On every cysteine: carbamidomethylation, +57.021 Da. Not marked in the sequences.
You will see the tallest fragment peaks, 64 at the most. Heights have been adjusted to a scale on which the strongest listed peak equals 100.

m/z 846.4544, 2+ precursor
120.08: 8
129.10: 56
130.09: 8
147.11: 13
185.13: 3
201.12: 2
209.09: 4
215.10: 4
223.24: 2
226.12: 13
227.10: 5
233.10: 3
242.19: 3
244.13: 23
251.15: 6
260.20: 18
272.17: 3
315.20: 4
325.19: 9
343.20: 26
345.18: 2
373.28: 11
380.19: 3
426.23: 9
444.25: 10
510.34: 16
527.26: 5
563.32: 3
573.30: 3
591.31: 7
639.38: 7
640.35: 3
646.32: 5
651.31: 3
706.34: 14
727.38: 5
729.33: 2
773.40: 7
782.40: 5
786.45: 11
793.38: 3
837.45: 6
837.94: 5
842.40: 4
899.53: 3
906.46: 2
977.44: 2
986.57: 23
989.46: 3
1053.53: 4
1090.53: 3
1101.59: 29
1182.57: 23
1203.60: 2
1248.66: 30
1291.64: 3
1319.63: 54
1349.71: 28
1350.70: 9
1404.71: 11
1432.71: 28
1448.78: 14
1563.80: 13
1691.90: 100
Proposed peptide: KDVTFDSLFEHLLK (confidence 0.99)
Calculated mass: 1690.8930 Da
Taxon: Nitrososphaera viennensis
Measured neutral mass: 1690.894 Da
Order not shown by the fragments: none
Assignments:
120.08: 8 (immonium F)
129.10: 56 (y1-H2O)
130.09: 8 (y1-NH3)
147.11: 13 (y1)
185.13: 3 (?)
201.12: 2 (int VT)
209.09: 4 (?)
215.10: 4 (int DV)
223.24: 2 (?)
226.12: 13 (b2-H2O)
227.10: 5 (b2-NH3)
233.10: 3 (?)
242.19: 3 (y2-H2O)
244.13: 23 (b2)
251.15: 6 (int HL)
260.20: 18 (y2)
272.17: 3 (?)
315.20: 4 (a3)
325.19: 9 (b3-H2O)
343.20: 26 (b3)
345.18: 2 (?)
373.28: 11 (y3)
380.19: 3 (int EHL)
426.23: 9 (b4-H2O)
444.25: 10 (b4)
510.34: 16 (y4)
527.26: 5 (b9(2+))
563.32: 3 (a5)
573.30: 3 (b5-H2O)
591.31: 7 (b5)
639.38: 7 (y5)
640.35: 3 (?)
646.32: 5 (?)
651.31: 3 (b11-H2O(2+))
706.34: 14 (b6)
727.38: 5 (?)
729.33: 2 (?)
773.40: 7 (b13(2+))
782.40: 5 (y13(2+))
786.45: 11 (y6)
793.38: 3 (?)
837.45: 6 (precursor-H2O(2+))
837.94: 5 (precursor-NH3(2+))
842.40: 4 (?)
899.53: 3 (y7)
906.46: 2 (b8)
977.44: 2 (?)
986.57: 23 (y8)
989.46: 3 (?)
1053.53: 4 (b9)
1090.53: 3 (?)
1101.59: 29 (y9)
1182.57: 23 (b10)
1203.60: 2 (?)
1248.66: 30 (y10)
1291.64: 3 (a11)
1319.63: 54 (b11)
1349.71: 28 (y11)
1350.70: 9 (?)
1404.71: 11 (a12)
1432.71: 28 (b12)
1448.78: 14 (y12)
1563.80: 13 (y13)
1691.90: 100 (precursor)

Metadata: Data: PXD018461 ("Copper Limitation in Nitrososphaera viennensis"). The biological source of the sample is Nitrososphaera viennensis EN76. Sample details: strain: EN76; material: cells; treatment: copper limitation (TETA chelator); time: 13 days; extract: TRIzol protein extract. The digesting enzyme was trypsin. Data were collected on Q Exactive Plus. Charge deconvolution was applied to those fragments whose charge was readable.